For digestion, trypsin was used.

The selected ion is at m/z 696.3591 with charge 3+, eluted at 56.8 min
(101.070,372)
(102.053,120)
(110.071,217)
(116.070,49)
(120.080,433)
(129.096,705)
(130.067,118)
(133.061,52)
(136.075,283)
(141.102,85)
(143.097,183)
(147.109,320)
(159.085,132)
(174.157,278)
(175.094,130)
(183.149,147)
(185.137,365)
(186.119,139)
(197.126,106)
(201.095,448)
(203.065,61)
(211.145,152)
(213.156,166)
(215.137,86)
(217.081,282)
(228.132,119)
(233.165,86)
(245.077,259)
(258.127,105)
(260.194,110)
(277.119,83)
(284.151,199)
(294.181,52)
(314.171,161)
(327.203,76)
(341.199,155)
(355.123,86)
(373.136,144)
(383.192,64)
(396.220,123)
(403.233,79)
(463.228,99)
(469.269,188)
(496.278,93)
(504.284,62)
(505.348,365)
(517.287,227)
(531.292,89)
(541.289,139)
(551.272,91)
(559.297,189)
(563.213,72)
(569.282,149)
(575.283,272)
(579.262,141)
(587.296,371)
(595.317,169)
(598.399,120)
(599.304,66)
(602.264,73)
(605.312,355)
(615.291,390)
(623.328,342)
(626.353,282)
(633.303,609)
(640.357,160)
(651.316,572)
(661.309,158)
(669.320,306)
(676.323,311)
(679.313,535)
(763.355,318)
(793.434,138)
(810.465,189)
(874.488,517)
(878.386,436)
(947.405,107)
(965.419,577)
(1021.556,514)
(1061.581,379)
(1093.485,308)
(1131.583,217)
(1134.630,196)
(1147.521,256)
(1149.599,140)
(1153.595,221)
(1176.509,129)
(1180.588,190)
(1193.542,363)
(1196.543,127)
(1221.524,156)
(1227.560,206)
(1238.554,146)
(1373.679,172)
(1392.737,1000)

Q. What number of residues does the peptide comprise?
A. The peptide is 21 residues long.

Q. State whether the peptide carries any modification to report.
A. Yes, namely deamidation on N14.

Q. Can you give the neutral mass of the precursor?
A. 2086.055 Da, from (m/z − 1.00728) × 3.

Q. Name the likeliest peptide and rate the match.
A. AELVNLIGLAGASN[Deamidated]STGDQQK
Match probability: 99%
Next best: none in contention

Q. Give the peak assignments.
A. 101.070 -> imm(Q), 314.171 -> b3, 403.233 -> y3, 575.283 -> y5, 623.328 -> b6-NH3, 640.357 -> b6, 676.323 -> y6, 763.355 -> y7, 793.434 -> b8-NH3, 810.465 -> b8, 878.386 -> y8, 947.405 -> y9-H2O, 965.419 -> y9, 1093.485 -> y11

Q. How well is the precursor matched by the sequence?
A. Calculation gives m/z 696.3587, hence an error of +0.6 ppm.

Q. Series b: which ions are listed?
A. b3, b6 and b8.

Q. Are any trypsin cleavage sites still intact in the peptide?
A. The peptide contains none.

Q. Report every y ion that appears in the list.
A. y3, y5, y6, y7, y8, y9 and y11.